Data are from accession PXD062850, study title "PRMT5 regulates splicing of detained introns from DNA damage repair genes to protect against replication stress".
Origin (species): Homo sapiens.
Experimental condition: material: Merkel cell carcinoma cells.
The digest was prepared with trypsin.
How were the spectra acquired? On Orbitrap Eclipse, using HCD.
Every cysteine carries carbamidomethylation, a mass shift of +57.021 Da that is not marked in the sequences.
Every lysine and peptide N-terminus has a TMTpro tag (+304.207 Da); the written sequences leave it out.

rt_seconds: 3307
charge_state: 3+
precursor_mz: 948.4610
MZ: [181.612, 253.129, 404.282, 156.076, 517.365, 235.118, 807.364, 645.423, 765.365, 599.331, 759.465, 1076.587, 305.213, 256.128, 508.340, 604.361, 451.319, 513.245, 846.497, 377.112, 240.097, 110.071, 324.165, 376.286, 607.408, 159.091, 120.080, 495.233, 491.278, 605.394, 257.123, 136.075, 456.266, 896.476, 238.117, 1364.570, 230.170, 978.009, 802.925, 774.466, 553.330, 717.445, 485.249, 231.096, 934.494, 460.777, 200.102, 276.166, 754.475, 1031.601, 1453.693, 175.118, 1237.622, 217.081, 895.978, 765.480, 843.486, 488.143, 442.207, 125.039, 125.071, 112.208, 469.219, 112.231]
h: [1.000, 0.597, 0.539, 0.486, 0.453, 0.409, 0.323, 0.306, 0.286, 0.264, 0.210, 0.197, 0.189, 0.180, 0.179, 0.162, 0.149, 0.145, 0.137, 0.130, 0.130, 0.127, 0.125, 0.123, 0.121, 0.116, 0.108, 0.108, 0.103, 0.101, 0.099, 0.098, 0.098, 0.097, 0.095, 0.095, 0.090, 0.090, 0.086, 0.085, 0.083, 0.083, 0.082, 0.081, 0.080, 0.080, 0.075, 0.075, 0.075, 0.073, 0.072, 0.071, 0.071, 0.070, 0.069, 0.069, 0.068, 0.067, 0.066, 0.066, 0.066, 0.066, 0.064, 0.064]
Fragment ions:
110.071  immonium H
156.076  y_1
159.091  immonium W
235.118  y_2-H2O
238.117  PGT-H2O internal
253.129  y_2
256.128  PGT internal
305.213  intact tag
324.165  y_3
376.286  a_1
377.112  CTD internal
404.282  b_1
442.207  WPGT internal
513.245  PGTWA internal
517.365  b_2
645.423  b_3
759.465  b_4
765.365  y_7
846.497  b_5
1076.587  b_7
Putative peptide: VIQNSTECTDAQQIWPGTWAPH - high, 90%
Share of listed intensity explained: 48% | Protein's organism: Homo sapiens | Measured neutral mass: 2842.361 Da | Cleavage: one end was not made by the enzyme | Stretches of unproven order: T6-E7, C8-W15, P16-W19